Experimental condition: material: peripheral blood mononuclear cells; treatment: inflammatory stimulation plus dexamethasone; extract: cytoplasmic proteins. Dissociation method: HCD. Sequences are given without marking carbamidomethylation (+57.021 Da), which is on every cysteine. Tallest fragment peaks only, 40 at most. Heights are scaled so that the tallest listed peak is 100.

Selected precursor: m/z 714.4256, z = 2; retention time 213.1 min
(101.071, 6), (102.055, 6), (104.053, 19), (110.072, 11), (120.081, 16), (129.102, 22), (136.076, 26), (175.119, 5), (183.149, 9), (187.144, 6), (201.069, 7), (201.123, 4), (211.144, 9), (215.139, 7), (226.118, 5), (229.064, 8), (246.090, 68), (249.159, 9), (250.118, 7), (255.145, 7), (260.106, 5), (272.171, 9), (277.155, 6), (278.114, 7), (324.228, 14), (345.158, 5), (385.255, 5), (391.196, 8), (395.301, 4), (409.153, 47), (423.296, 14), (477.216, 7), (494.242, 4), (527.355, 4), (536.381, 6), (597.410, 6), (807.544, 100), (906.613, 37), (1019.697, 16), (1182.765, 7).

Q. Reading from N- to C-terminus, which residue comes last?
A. Arginine, written R.

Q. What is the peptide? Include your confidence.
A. MNYIVPILVLPR
Confidence: secure
Close rivals: n/a

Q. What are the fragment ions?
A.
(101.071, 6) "?", (102.055, 6) "?", (104.053, 19) "imm M", (110.072, 11) "?", (120.081, 16) "?", (129.102, 22) "?", (136.076, 26) "imm Y", (175.119, 5) "y1", (183.149, 9) "PI-CO internal", (187.144, 6) "?", (201.069, 7) "?", (201.123, 4) "?", (211.144, 9) "PI internal", (215.139, 7) "?", (226.118, 5) "?", (229.064, 8) "b2-NH3", (246.090, 68) "b2", (249.159, 9) "YI-CO internal", (250.118, 7) "NY-CO internal", (255.145, 7) "y2-NH3", (260.106, 5) "?", (272.171, 9) "y2", (277.155, 6) "YI internal", (278.114, 7) "NY internal", (324.228, 14) "PIL internal", (345.158, 5) "?", (385.255, 5) "y3", (391.196, 8) "NYI internal", (395.301, 4) "?", (409.153, 47) "b3", (423.296, 14) "IVPI internal", (477.216, 7) "?", (494.242, 4) "?", (527.355, 4) "?", (536.381, 6) "PILVL internal", (597.410, 6) "y5", (807.544, 100) "y7", (906.613, 37) "y8", (1019.697, 16) "y9", (1182.765, 7) "y10".

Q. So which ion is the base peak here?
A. m/z 807.544 is assigned as y7, that is, the last 7 residues (PILVLPR), charge 1+.

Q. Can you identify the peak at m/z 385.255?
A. Assignment for m/z 385.255: y3, i.e. the last 3 residues (LPR), charge 1+.

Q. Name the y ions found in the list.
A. y1, y2, y3, y5, y7, y8, y9 and y10.